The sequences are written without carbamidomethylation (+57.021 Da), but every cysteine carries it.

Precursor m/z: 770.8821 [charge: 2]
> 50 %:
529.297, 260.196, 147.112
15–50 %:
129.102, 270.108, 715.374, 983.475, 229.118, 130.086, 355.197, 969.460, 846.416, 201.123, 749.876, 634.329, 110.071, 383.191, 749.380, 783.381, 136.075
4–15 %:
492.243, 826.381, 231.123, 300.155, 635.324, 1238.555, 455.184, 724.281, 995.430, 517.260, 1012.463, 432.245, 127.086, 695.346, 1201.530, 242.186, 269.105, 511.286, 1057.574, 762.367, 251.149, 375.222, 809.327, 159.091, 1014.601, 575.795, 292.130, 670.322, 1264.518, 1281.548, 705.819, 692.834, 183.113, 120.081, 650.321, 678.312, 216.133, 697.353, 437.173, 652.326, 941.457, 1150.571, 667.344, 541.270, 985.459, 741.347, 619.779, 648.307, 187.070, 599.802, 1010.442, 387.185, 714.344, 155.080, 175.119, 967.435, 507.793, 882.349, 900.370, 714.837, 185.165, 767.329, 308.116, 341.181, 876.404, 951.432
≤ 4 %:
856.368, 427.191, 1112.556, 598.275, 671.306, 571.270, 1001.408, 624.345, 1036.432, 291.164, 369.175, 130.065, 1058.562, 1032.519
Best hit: LDASK[+43.0058]HMWPGDIK [low, 45%]; or IDASK[+43.0058]HMWPGDIK [low, 45%]
The sequence fits with Ile and with Leu.
Precursor neutral mass: 1539.750 Da
Identified fragments (first sequence):
110.071: immonium H
127.086: internal PG-CO
129.102: y1-H2O+
130.086: y1-NH3+
147.112: y1+
155.080: internal PG
159.091: immonium W
187.070: internal DA
201.123: a2+
229.118: b2+
242.186: y2-H2O+
260.196: y2+
269.105: internal HM
270.108: internal PGD
300.155: b3+
369.175: b4-H2O+
375.222: y3+
383.191: internal PGDI
387.185: b4+
432.245: y4+
455.184: internal HMW
492.243: y8++
511.286: y5-H2O+
529.297: y5+
648.307: y11-NH3++
678.312: b6-NH3+
695.346: b6+
705.819: y12-NH3++
714.344: y12++
715.374: y6+
762.367: prec-NH3++
826.381: b7+
846.416: y7+
983.475: y8+
995.430: b8-NH3+
1012.463: b8+

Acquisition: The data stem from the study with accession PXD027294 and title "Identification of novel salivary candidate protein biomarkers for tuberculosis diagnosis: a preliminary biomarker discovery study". The sample analysed here came from Homo sapiens. Experimental condition: material: saliva. Protein digestion was performed with trypsin. Recorded with HCD fragmentation (instrument: Q Exactive).